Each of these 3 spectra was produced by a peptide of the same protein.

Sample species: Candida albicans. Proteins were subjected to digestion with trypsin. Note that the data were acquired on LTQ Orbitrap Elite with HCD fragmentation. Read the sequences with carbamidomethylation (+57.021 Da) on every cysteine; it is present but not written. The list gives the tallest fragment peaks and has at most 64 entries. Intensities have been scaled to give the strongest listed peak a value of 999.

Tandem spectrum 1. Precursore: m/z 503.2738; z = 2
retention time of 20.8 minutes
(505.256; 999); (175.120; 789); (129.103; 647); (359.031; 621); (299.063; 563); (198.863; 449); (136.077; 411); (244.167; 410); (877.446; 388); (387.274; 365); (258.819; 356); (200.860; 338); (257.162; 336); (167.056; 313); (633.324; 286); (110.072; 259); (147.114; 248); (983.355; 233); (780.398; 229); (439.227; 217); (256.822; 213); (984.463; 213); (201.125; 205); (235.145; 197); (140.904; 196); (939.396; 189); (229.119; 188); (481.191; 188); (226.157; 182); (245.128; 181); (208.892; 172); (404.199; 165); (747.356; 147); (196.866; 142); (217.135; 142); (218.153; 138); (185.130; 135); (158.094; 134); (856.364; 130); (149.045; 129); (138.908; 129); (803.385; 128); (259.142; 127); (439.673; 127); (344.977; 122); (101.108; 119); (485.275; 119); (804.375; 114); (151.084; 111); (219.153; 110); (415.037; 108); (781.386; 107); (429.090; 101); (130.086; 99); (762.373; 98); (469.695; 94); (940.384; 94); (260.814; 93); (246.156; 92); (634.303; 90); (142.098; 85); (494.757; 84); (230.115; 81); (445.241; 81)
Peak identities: y1 +K = 147.114, y2 +P = 244.167, y4 +SN = 445.241, y6 +ST = 633.324, y7 +F = 780.398, y8 +P = 877.446, y8²⁺ = 439.227, b2 +KP = 226.157, y1-H2O = 129.103, y1-NH3 = 130.086, a1 = 101.108, parent-NH3²⁺ = 494.757
Candidate: KPFSTSNPK (99%)

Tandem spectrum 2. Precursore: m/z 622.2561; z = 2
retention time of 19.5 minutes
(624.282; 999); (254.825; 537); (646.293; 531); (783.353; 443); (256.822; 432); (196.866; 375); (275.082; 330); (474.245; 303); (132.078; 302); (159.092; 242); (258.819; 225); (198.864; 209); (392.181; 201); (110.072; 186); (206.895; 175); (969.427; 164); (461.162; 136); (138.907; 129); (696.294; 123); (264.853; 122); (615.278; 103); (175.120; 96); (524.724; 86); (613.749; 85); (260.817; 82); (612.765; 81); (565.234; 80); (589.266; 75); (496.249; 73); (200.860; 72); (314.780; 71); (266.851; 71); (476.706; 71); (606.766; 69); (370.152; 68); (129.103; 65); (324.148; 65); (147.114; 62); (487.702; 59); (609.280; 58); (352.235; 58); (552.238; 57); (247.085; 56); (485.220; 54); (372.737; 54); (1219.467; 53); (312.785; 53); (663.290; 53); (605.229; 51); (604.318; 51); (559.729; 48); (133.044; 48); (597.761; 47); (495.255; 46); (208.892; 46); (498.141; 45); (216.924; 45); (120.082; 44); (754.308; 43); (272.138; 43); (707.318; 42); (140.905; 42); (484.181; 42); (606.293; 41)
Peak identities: y1 +R = 175.120, y4 +GQN = 474.245, y5 +D = 589.266, y6 +G = 646.293, y7 +H = 783.353, y7²⁺ = 392.181, y8 +W = 969.427, y8²⁺ = 485.220, y9²⁺ +C = 565.234, b2 +NC = 275.082, b3 +W = 461.162, y2-NH3 = 272.138, y8-NH3²⁺ = 476.706, a2 = 247.085, parent-NH3²⁺ = 613.749, internal-CWH = 484.181, Imm-H = 110.072, Imm-C(cam) = 133.044, Imm-W = 159.092
Candidate: NCWHGDGQNR (99%)

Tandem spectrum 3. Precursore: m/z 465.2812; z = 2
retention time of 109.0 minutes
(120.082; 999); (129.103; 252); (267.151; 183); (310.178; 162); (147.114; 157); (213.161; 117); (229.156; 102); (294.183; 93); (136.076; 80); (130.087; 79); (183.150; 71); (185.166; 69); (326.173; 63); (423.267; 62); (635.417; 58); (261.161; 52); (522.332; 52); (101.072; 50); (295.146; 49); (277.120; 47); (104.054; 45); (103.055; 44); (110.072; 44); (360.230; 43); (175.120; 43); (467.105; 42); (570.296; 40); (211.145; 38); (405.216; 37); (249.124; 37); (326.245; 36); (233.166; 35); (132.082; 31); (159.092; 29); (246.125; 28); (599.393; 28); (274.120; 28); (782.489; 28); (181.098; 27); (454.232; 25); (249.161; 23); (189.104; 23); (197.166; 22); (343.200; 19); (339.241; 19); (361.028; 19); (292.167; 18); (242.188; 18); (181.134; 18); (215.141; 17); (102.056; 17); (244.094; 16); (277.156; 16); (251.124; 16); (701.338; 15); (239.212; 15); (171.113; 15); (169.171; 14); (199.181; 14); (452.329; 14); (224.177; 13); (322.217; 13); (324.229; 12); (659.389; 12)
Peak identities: y1 +K = 147.114, y2 +Y = 310.178, y3 +I = 423.267, y4 +V = 522.332, y5 +I = 635.417, y6 +F = 782.489, b2 +FF = 295.146, y1-H2O = 129.103, y1-NH3 = 130.087, y2-H2O = 292.167, a2 = 267.151, internal-IV-CO = 185.166, internal-IV = 213.161, internal-FI-CO = 233.166, internal-IY-CO = 249.161, internal-FI = 261.161, internal-IY = 277.156, internal-IVI = 326.245, internal-FIV = 360.230, Imm-F = 120.082, Imm-Y = 136.076
Candidate: FFIVIYK (99%)
Probable co-eluting peptide: KIPLDQMFEFK [z=3] - b2 = 242.188, y2 = 294.183, b3 = 339.241, b4 = 452.329, y4 = 570.296, y5 = 701.338

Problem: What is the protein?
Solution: Carnitine O-acetyltransferase, mitochondrial (CAT2, Q5AMQ5).

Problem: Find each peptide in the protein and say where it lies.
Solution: KPFSTSNPK (28-36), FFIVIYK (211-217), NCWHGDGQNR (310-319).

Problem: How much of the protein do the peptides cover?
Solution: Coverage: 26 of 632 residues, 4%.